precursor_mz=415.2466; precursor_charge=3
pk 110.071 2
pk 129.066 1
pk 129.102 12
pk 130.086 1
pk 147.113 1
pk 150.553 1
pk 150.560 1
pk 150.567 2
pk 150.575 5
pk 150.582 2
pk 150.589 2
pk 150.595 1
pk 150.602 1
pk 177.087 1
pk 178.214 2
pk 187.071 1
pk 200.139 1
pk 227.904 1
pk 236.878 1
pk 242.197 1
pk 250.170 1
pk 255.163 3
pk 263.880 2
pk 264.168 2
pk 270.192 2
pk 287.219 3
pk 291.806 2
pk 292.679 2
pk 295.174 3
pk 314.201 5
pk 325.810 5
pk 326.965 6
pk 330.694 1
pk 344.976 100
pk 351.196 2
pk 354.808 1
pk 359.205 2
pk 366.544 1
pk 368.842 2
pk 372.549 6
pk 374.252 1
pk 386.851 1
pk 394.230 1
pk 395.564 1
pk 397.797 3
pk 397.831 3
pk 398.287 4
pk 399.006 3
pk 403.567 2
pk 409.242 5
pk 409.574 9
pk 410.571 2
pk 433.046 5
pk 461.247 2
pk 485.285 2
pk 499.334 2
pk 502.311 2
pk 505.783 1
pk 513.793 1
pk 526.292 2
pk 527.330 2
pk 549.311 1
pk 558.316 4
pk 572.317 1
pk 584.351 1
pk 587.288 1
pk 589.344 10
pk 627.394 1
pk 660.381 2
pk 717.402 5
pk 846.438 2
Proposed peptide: RLKEGASQRAK (99%)
Modifications: none
Elemental formula: C51H94N20O16
Matched intensity: 30%
Bonds covered: 9 of 10
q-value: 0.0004
Protein: Probable ATP-dependent RNA helicase DDX20 (DDX20, Q9UHI6)
Observed mass: 1242.718 Da
Residues whose order the peaks leave open: R1-L2
Identified fragments:
y1 +K 147.113
y3 +RA 374.252
y4 +Q 502.311
y5 +S 589.344
y5^2 295.174
y6 +A 660.381
y6^2 330.694
y7 +G 717.402
y7^2 359.205
y8 +E 846.438
b2 +RL 270.192
b3 +K 398.287
b4 +E 527.330
b4^2 264.168
b5 +G 584.351
b5^2 292.679
b9^2 513.793
b10^2 +A 549.311
y1-18 129.102
y1-17 130.086
y2-18 200.139
y4-17 485.285
y5-17 572.317
b4-18^2 255.163
a2 242.197
a4 499.334
precursor-18^3 409.242
precursor-17^3 409.574

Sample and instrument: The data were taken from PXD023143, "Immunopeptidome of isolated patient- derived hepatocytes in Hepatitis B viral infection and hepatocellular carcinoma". Biological source: Homo sapiens. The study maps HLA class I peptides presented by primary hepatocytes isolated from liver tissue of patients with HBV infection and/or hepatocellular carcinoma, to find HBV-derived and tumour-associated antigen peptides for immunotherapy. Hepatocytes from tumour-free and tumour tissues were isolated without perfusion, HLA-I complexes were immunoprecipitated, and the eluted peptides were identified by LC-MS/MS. The sample: extract: HLA-I bound peptides (immunoprecipitation). The peptides were not produced by a protease digestion step. Fragment spectra were generated by HCD and measured on Orbitrap Fusion Lumos.